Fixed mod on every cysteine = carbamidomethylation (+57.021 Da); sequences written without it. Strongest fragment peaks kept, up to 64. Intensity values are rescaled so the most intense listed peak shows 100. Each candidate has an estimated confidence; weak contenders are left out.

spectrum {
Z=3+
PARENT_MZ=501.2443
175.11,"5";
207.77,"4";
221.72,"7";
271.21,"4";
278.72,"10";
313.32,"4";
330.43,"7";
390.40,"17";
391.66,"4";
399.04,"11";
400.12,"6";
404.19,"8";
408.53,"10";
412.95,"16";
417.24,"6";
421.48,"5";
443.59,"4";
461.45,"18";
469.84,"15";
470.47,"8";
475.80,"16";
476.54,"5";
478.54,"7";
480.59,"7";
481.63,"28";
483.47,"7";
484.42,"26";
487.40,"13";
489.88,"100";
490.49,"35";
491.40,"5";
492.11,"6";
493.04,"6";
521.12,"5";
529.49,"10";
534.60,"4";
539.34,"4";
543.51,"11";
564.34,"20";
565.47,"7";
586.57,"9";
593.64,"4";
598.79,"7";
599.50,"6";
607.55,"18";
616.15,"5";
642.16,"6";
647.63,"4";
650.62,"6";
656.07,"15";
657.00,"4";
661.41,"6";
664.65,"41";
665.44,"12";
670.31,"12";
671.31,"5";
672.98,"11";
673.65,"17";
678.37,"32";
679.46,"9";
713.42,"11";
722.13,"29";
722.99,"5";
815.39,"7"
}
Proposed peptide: RRENMHNFQNR
Assignment confidence: 99%
Elemental formula: C60H96N26O18S
Precursor error: -0.4 ppm
Matched intensity: 30%
Cleavages seen: 9 of 10
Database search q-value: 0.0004
Source protein: Os09g0132600 protein (Os09g0132600, A3BW95)
Location: 223-233
Taxon: Oryza sativa
Order taken from the database: E3-N4
Peaks accounted for:
y1+: 175.11
y3+: 417.24
y4+: 564.34
y5+: 678.37
y6+: 815.39
y6++: 408.53
y10++: 673.65
b2+: 313.32
b4++: 278.72
b6++: 412.95
b7++: 469.84
b8++: 543.51
b9++: 607.55
b10++: 664.65
y4+ iso1: 565.47
y5+ iso1: 679.46

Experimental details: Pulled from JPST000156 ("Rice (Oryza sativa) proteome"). Source species: Oryza sativa. The sample: material: undifferentiated cultured cells; extract: tryptic digest. Protease for the digest: trypsin. The instrument in this experiment was LTQ Orbitrap. MS2 resolution: low (0.5 m/z tolerance).